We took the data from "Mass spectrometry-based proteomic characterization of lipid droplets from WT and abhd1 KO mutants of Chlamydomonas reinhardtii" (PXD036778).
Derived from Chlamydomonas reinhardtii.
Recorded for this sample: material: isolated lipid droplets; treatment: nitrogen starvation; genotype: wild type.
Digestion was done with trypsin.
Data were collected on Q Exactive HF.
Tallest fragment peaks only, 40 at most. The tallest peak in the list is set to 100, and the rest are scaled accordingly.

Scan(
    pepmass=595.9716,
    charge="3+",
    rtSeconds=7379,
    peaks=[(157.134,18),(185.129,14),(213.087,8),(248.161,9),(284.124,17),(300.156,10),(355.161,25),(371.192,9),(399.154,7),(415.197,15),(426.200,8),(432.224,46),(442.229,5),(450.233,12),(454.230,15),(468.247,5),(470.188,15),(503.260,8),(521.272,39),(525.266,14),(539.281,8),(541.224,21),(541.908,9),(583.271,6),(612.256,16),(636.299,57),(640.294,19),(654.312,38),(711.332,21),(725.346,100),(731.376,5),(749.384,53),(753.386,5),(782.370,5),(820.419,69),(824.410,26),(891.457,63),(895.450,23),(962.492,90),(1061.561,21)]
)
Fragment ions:
248.16	y2
450.23	y3
521.27	y4
636.30	y5
749.38	y6
820.42	y7
891.46	y8
962.49	y9
1061.56	y10
185.13	b2
371.19	b4
468.25	b5
583.27	b6
654.31	b7
725.35	b8
824.41	b9
895.45	b10
432.22	y3-H2O
503.26	y4-H2O
731.38	y6-H2O
157.13	a2
213.09	int(DP)
284.12	int(ADP)
300.16	int(LAD)
355.16	int(PDAA)
399.15	int(ADPD)
454.23	int(PDAAV)
525.27	int(PDAAVA)
Match: ALADPDAAVAAALDAW[+15.9949]TK (prob. 0.75); alternatively anything else (prob. 0.25)